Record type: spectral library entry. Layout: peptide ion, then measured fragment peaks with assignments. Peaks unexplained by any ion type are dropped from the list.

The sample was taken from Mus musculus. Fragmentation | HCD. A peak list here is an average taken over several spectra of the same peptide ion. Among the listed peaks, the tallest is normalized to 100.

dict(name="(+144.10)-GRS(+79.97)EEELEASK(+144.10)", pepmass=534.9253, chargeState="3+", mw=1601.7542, ms2=[
    (102.05, 25, "immonium E"),
    (145.11, 23, "tag ion"),
    (214.13, 22, "b3-H3PO4^2+"),
    (215.14, 9, "int. EL-CO"),
    (243.13, 8, "int. EL"),
    (263.12, 10, "b3^2+"),
    (278.65, 24, "b4-H3PO4^2+"),
    (291.21, 51, "y1"),
    (327.64, 7, "b4^2+"),
    (343.17, 28, "b5-H3PO4^2+"),
    (378.25, 80, "y2"),
    (392.16, 31, "b5^2+"),
    (392.65, 8, "b5^2+ iso1"),
    (407.69, 81, "b6-H3PO4^2+"),
    (427.25, 8, "b3-H3PO4"),
    (431.27, 7, "y3-H2O"),
    (447.68, 7, "b6-H2O^2+"),
    (449.28, 100, "y3"),
    (456.68, 60, "b6^2+"),
    (464.23, 44, "b7-H3PO4^2+"),
    (502.26, 63, "p-H3PO4^3+"),
    (513.22, 9, "b7^2+"),
    (528.76, 30, "b8-H3PO4^2+"),
    (560.31, 33, "y4-H2O"),
    (564.27, 8, "b9-H3PO4^2+"),
    (577.74, 7, "b8^2+"),
    (578.33, 56, "y4"),
    (685.33, 7, "b5-H3PO4"),
    (691.41, 19, "y5"),
    (814.38, 27, "b6-H3PO4"),
    (912.35, 9, "b6"),
    (927.46, 7, "b7-H3PO4")
])
Match probability: 99%

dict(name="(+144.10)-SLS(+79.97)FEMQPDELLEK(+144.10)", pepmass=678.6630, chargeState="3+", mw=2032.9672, ms2=[
    (101.07, 21, "immonium Q"),
    (102.06, 5, "immonium E"),
    (104.05, 48, "immonium M"),
    (120.08, 6, "immonium F"),
    (145.11, 5, "tag ion"),
    (185.09, 19, "int. PD-CO"),
    (213.09, 62, "int. PD"),
    (232.14, 6, "b1"),
    (243.13, 3, "int. EL"),
    (245.08, 10, "int. DE"),
    (260.11, 11, "int. MQ"),
    (291.22, 84, "y1"),
    (317.23, 3, "a2"),
    (324.12, 5, "int. PDE-H2O"),
    (342.13, 62, "int. PDE"),
    (345.23, 15, "b2"),
    (358.16, 6, "int. DEL"),
    (402.25, 38, "y2-H2O"),
    (414.25, 24, "b3-H3PO4"),
    (420.26, 84, "y2"),
    (455.21, 21, "int. PDEL"),
    (533.34, 100, "y3"),
    (549.30, 5, "y8-H2O^2+"),
    (561.32, 39, "b4-H3PO4"),
    (568.30, 4, "int. PDELL"),
    (646.43, 32, "y4"),
    (659.30, 3, "b4"),
    (688.36, 4, "y10^2+"),
    (690.36, 87, "b5-H3PO4"),
    (757.46, 5, "y5-H2O"),
    (775.47, 22, "y5"),
    (788.34, 59, "b5"),
    (821.40, 35, "b6-H3PO4"),
    (890.50, 19, "y6"),
    (919.39, 12, "b6"),
    (949.46, 45, "b7-H3PO4"),
    (987.55, 53, "y7"),
    (1047.44, 18, "b7")
])
Match probability: 99%

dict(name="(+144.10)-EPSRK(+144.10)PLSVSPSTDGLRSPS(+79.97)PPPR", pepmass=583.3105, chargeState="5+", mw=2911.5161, ms2=[
    (145.11, 19, "tag ion"),
    (157.10, 12, "int. PS-CO"),
    (175.12, 15, "y1"),
    (185.09, 12, "int. PS"),
    (246.16, 15, "a1"),
    (272.17, 9, "y2"),
    (274.15, 21, "b1"),
    (369.23, 10, "y3"),
    (395.24, 15, "b8^3+"),
    (428.26, 8, "b9^3+"),
    (457.27, 41, "b10^3+"),
    (466.28, 100, "y4"),
    (489.62, 10, "b11^3+"),
    (523.30, 44, "y10-H3PO4^2+"),
    (534.76, 20, "y9-H2O^2+"),
    (535.27, 19, "y9-H2O^2+ iso1"),
    (540.32, 8, "b7-NH3^2+"),
    (548.84, 13, "b7^2+"),
    (572.29, 10, "y10^2+"),
    (580.81, 18, "y11-H3PO4^2+"),
    (592.36, 19, "b8^2+"),
    (631.34, 27, "y12-H3PO4^2+"),
    (632.35, 15, "y6-H3PO4"),
    (641.89, 13, "b9^2+"),
    (674.85, 26, "y13-H3PO4^2+"),
    (676.40, 45, "b10-H2O^2+"),
    (680.33, 8, "y12^2+"),
    (685.41, 27, "b10^2+"),
    (723.38, 25, "y14-H3PO4^2+"),
    (766.90, 9, "y15-H3PO4^2+")
])
Match probability: 90%
Could also be: (+144.10)-EPSRK(+144.10)PLSVSPSTDGLRS(+79.97)PSPPPR - 10%

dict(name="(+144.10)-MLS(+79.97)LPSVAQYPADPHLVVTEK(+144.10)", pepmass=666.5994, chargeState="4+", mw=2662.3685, ms2=[
    (101.07, 17, "immonium Q"),
    (104.05, 22, "immonium M"),
    (110.07, 15, "immonium H"),
    (136.08, 56, "immonium Y"),
    (145.11, 18, "tag ion"),
    (169.10, 8, "int. PA"),
    (171.11, 8, "int. VA"),
    (200.10, 35, "int. AQ"),
    (235.12, 66, "int. PH"),
    (251.15, 8, "int. HL"),
    (284.12, 49, "int. PAD"),
    (291.22, 64, "y1"),
    (348.20, 16, "int. PHL"),
    (389.23, 11, "b2"),
    (402.25, 14, "y2-H2O"),
    (420.26, 13, "y2"),
    (447.19, 16, "int. YPAD"),
    (447.27, 14, "int. PHLV"),
    (458.26, 22, "b3-H3PO4"),
    (485.30, 18, "y7^2+"),
    (518.24, 11, "int. PADPH"),
    (521.31, 45, "y3"),
    (533.82, 83, "y8^2+"),
    (546.34, 8, "int. PHLVV"),
    (571.34, 100, "b4-H3PO4"),
    (620.37, 52, "y4"),
    (631.32, 12, "int. PADPHL"),
    (675.38, 83, "y11^2+"),
    (719.44, 48, "y5"),
    (755.42, 16, "b6-H3PO4"),
    (756.91, 24, "y12^2+"),
    (757.42, 32, "y12^2+ iso1"),
    (812.43, 16, "y13-NH3^2+"),
    (832.53, 42, "y6"),
    (835.39, 34, "b6-H2O"),
    (853.40, 12, "b6"),
    (925.53, 11, "b8-H3PO4"),
    (934.46, 17, "b7-H2O"),
    (1053.59, 11, "b9-H3PO4"),
    (1066.64, 35, "y8")
])
Match probability: 99%

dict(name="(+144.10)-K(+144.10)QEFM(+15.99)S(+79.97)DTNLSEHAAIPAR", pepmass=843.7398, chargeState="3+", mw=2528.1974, ms2=[
    (110.07, 39, "immonium H"),
    (145.11, 9, "tag ion"),
    (175.12, 44, "y1"),
    (326.18, 17, "y3-NH3"),
    (343.21, 100, "y3"),
    (344.21, 9, "y3 iso1"),
    (368.22, 44, "y7^2+"),
    (432.74, 10, "y8^2+"),
    (456.29, 23, "y4"),
    (476.25, 19, "y9^2+"),
    (527.33, 58, "y5"),
    (532.80, 9, "y10^2+"),
    (576.79, 21, "b7-H3PO4^2+"),
    (598.37, 84, "y6"),
    (674.40, 16, "b3"),
    (684.33, 44, "b9-H3PO4^2+"),
    (733.30, 12, "b9^2+"),
    (735.43, 62, "y7"),
    (740.87, 14, "b10-H3PO4^2+"),
    (784.40, 23, "b11-H3PO4^2+"),
    (793.48, 9, "a4"),
    (811.08, 87, "p-H3PO4^3+"),
    (821.48, 19, "b4"),
    (848.91, 8, "b12-H3PO4^2+"),
    (864.48, 28, "y8"),
    (865.47, 17, "y8 iso1"),
    (917.45, 11, "b13-H3PO4^2+"),
    (951.50, 76, "y9"),
    (1064.58, 17, "y10"),
    (1178.61, 12, "y11"),
    (1279.68, 8, "y12")
])
Match probability: 98%